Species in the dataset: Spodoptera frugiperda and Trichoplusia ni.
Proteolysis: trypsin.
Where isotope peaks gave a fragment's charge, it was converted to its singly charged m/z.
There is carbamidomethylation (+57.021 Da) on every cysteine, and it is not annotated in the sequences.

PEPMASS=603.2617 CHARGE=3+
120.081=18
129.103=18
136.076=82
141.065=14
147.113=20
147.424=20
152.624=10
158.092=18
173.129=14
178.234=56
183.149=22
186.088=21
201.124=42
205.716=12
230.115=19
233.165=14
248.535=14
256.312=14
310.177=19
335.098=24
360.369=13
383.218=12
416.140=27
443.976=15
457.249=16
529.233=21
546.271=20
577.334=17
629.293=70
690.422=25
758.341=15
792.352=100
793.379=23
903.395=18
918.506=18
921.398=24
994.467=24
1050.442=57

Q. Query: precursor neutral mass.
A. 1806.763 Da, the result of (m/z minus 1.00728) times 3.

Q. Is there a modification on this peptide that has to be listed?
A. Modifications to report: none.

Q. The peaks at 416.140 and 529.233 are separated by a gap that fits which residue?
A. The spacing comes out at 113.093. That corresponds to leucine or isoleucine (L/I), residue mass 113.084.

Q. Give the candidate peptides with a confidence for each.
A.
#1 NADDITQEEYGDFYK: 0.99

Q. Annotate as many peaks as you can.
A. 120.081 is F immonium; 129.103 is y1-H2O; 136.076 is Y immonium; 147.113 is y1; 158.092 is a2; 186.088 is b2; 230.115 is internal-TQ; 310.177 is y2; 416.140 is b4; 457.249 is y3; 529.233 is b5; 629.293 is y5; 758.341 is b7; 792.352 is y6; 903.395 is y7-H2O; 921.398 is y7; 1050.442 is y8

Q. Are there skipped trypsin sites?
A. Count: 0.

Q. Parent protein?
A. Heat shock protein 83 (A0A6M3Z4U2, Spodoptera frugiperda), residues 286 to 300; the same sequence is also encoded elsewhere (other genes: 3).

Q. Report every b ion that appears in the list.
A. b2, b4, b5 and b7.

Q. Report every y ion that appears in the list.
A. y1, y2, y3, y5, y6, y7 and y8.